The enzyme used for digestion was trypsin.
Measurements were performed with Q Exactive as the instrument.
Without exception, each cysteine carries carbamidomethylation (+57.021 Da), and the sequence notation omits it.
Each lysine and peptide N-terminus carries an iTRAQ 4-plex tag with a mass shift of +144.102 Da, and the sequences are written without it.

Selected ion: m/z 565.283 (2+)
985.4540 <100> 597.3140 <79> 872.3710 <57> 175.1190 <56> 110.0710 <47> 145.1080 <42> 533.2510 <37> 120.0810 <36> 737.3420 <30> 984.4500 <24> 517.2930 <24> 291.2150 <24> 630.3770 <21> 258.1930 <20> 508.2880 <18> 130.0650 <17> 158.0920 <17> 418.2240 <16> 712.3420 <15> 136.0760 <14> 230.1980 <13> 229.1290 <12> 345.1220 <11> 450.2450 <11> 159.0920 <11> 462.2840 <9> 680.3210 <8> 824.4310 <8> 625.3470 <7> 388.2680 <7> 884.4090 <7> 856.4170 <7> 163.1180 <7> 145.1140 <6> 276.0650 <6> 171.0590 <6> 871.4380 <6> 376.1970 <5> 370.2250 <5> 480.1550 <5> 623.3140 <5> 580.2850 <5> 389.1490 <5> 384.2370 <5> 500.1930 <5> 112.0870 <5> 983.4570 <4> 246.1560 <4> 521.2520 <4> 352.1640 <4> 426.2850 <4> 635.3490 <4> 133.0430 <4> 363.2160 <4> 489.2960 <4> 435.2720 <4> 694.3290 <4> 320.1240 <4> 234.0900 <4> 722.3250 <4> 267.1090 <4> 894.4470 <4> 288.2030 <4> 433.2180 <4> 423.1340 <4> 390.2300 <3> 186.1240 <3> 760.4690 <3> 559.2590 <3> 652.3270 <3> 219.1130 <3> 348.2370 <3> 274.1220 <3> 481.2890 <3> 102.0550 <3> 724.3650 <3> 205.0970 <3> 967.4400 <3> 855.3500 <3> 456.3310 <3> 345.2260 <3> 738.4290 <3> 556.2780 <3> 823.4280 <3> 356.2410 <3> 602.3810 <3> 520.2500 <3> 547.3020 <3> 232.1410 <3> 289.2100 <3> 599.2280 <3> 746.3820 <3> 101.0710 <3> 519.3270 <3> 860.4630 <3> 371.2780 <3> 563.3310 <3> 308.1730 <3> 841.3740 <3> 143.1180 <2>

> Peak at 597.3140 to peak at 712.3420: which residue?
That is a gap of 115.0280, so it matches aspartate (D) (residue mass 115.0269).

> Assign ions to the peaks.
y1 = 175.1190 | y2 = 246.1560 | y4 = 450.2450 | y5 = 597.3140 | y6 = 712.3420 | y7 = 872.3710 | b1 = 258.1930 | b2 = 418.2240 | b3 = 533.2510 | b4 = 680.3210 | b5 = 737.3420 | b6 = 884.4090 | y1-17 = 158.0920 | y2-17 = 229.1290 | y3-17 = 376.1970 | y4-17 = 433.2180 | y5-17 = 580.2850 | y6-18 = 694.3290 | y7-17 = 855.3500 | a1 = 230.1980 | a2 = 390.2300 | a4 = 652.3270 | a6 = 856.4170 | precursor-18^2 = 556.2780 | internal FG = 205.0970 | internal FA = 219.1130 | internal CD = 276.0650 | internal DFG = 320.1240 | internal FGF = 352.1640 | internal CDF = 423.1340 | internal CDFG = 480.1550 | Imm-R-17 = 112.0870 | Imm-F = 120.0810 | Imm-C(cam) = 133.0430 | intact tag = 145.1080

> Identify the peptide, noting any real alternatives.
LCDFGFAR (confidence 90%); or ICDFGFAR (confidence 5%)
I/L variants: identical fragment masses.

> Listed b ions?
b1, b2, b3, b4, b5 and b6.